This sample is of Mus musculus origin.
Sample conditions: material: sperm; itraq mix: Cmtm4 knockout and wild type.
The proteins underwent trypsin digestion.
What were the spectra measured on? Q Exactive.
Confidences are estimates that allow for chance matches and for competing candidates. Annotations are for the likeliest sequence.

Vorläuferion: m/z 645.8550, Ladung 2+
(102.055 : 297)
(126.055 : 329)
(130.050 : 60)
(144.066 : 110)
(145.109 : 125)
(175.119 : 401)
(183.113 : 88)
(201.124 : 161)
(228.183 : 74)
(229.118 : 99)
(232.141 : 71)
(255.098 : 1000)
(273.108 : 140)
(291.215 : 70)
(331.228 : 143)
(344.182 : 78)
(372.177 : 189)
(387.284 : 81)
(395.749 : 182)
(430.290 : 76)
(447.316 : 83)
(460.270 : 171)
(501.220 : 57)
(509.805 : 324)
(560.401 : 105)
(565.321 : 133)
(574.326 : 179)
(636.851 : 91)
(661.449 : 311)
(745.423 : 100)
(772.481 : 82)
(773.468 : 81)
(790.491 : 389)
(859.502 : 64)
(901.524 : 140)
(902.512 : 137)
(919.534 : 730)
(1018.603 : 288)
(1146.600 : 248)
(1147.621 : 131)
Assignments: 255.10 (b2-H2O) | 919.53 (y6) | 175.12 (y1) | 790.49 (y5) | 509.81 (y7++) | 661.45 (y4) | 102.06 (imm. E) | 1018.60 (y7) | 372.18 (b3) | 395.75 (y5++) | 574.33 (y8++) | 460.27 (y6++) | 201.12 (int(EV-CO)) | 331.23 (y4++) | 901.52 (y6-H2O) | 273.11 (b2) | 902.51 (y6-NH3) | 565.32 (y8-H2O++) | 145.11 (cleaved tag) | 144.07 (b1) | 560.40 (y3) | 229.12 (int(EV)) | 636.85 (prec-H2O++) | 447.32 (y2) | 772.48 (y5-H2O) | 773.47 (y5-NH3) | 344.18 (a3) | 430.29 (y2-NH3) | 501.22 (b4)
Possible identities:
  (ac)-TEVEETLK(itraq4)R (prob. 99%)
Modifications: acetylation on the N-terminus and an iTRAQ 4-plex tag on K8
Molecular formula: C52[13C]3H95N14[15N]O20
Bonds covered: 8 of 8
Protein's organism: Mus musculus